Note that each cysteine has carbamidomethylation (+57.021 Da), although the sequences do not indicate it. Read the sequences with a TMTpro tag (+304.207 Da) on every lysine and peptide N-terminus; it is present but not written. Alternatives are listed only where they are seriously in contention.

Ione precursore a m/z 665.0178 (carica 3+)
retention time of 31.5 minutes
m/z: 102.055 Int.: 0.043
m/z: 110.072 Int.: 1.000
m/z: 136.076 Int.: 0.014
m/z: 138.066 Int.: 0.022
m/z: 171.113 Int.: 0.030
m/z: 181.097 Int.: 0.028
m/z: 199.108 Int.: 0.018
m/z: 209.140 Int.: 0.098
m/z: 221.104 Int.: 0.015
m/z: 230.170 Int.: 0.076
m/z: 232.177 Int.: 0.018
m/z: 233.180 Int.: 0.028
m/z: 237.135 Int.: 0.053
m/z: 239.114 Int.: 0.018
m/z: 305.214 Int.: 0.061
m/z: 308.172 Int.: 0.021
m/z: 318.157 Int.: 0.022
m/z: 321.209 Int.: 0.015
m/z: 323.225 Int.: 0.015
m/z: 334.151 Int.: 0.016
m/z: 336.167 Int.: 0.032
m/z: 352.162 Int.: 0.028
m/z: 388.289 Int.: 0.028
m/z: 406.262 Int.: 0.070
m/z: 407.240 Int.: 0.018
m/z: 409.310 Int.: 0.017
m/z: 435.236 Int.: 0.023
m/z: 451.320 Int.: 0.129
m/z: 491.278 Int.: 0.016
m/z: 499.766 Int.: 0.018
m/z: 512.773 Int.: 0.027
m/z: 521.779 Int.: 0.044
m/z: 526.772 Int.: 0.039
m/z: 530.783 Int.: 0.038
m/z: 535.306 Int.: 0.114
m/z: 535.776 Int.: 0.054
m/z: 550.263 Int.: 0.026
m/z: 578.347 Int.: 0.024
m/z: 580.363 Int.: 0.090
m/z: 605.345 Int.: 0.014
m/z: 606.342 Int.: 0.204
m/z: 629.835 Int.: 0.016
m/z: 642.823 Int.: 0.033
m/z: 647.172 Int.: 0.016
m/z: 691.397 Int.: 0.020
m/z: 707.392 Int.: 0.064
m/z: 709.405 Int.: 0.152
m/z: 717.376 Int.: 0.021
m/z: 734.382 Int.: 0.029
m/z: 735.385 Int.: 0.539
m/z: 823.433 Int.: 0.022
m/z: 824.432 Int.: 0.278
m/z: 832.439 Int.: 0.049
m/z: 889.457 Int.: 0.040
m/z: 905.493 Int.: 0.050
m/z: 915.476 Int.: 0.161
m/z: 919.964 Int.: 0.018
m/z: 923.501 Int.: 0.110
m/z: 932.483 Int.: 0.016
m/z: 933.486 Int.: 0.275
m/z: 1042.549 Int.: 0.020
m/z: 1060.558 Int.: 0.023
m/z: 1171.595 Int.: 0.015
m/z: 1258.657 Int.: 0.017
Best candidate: TEAEPTHVN(+0.98)EEK - 99%
Theoretical neutral mass: 1992.0297 Da
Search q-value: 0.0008
Protein match: A-kinase anchor protein 12 (AKAP12, Q02952)
Location: 1346-1357
Neutral mass: 1992.032 Da
Order not shown by the fragments: none
Assignments: imm(E) at 102.055, imm(H) at 110.072, PT-CO internal at 171.113, PT-H2O internal at 181.097, PT internal at 199.108, HV-CO internal at 209.140, TH-H2O internal at 221.104, HV internal at 237.135, TH internal at 239.114, intact tag at 305.214, PTH-H2O internal at 318.157, PTH internal at 336.167, HVN(+0.98) internal at 352.162, b1 at 406.262, PTHV internal at 435.236, y1 at 451.320, y6-H2O²⁺ at 521.779, b7-H2O²⁺ at 526.772, y6²⁺ at 530.783, b2 at 535.306, b7²⁺ at 535.776, PTHVN(+0.98) internal at 550.263, a3 at 578.347, y2 at 580.363, b3 at 606.342, y8²⁺ at 629.835, b9²⁺ at 642.823, y3-H2O at 691.397, a4 at 707.392, y3 at 709.405, b4-H2O at 717.376, b4 at 735.385, y4 at 824.432, b5 at 832.439, y5-H2O at 905.493, b6-H2O at 915.476, y5 at 923.501, b6 at 933.486, y6-H2O at 1042.549, y6 at 1060.558, y8 at 1258.657

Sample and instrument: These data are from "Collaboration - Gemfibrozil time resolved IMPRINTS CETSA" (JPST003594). The specimen is from Homo sapiens. Digest: trypsin. Mass spectrometer: Q Exactive. Fragmentation method: HCD.